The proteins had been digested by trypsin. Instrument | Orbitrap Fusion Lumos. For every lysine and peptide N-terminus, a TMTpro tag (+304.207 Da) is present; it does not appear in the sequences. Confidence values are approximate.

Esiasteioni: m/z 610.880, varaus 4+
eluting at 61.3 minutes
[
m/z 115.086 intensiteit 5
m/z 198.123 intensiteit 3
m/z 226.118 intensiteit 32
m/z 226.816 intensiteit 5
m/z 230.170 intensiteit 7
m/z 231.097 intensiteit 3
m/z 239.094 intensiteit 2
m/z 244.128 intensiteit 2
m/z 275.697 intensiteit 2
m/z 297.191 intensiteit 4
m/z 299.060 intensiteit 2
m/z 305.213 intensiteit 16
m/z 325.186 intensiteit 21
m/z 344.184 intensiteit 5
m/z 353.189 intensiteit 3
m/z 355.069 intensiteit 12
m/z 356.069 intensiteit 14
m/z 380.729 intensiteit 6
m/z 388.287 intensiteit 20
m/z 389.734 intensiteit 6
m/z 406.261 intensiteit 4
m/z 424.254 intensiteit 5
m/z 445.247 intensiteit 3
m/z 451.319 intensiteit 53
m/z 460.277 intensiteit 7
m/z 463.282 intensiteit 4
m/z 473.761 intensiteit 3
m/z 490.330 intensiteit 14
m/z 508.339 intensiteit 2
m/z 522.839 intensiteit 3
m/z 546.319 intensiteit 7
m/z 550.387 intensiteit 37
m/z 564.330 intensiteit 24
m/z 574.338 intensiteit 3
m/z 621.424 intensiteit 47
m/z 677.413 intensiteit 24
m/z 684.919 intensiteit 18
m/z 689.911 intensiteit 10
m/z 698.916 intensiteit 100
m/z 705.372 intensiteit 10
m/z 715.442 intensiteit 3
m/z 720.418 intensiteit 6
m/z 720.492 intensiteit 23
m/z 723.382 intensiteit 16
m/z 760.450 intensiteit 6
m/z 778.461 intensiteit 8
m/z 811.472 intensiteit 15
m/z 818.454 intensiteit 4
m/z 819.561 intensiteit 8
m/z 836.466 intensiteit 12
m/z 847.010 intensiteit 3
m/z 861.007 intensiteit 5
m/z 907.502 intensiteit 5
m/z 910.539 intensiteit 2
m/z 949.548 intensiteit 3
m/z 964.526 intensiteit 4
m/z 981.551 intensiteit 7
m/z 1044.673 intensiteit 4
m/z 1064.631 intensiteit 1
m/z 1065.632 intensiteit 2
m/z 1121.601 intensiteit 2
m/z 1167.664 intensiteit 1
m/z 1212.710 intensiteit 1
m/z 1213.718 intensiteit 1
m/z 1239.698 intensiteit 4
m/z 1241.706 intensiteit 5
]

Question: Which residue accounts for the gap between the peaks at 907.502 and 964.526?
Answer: A difference of 57.024 is observed; it matches glycine (G), residue mass 57.021.

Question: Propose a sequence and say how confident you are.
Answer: TGTLTEGKPQVVAVK
Match probability: 99%

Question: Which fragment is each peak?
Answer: 198.12 [PQ-CO internal], 226.12 [PQ internal], 231.10 [TE internal], 275.70 [y2^2], 305.21 [tag ion], 325.19 [PQV internal], 406.26 [b1], 424.25 [PQVV internal], 451.32 [y1], 463.28 [b2], 490.33 [GK internal], 522.84 [y7^2], 546.32 [b3-H2O], 550.39 [y2], 564.33 [b3], 621.42 [y3], 677.41 [b4], 689.91 [b8-H2O^2], 698.92 [b8^2], 715.44 [GKPQ internal], 720.42 [TEGK internal], 720.49 [y4], 760.45 [b5-H2O], 778.46 [b5], 811.47 [b10^2], 819.56 [y5], 861.01 [b11^2], 907.50 [b6], 910.54 [b12^2], 964.53 [b7], 1044.67 [y7]

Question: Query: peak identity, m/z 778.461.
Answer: Ion b5 is the peak at m/z 778.461: the first 5 residues (TGTLT), charge 1+.

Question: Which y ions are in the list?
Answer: y1, y2, y3, y4, y5 and y7.

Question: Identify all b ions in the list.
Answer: b1, b2, b3, b4, b5, b6, b7, b8, b10, b11 and b12.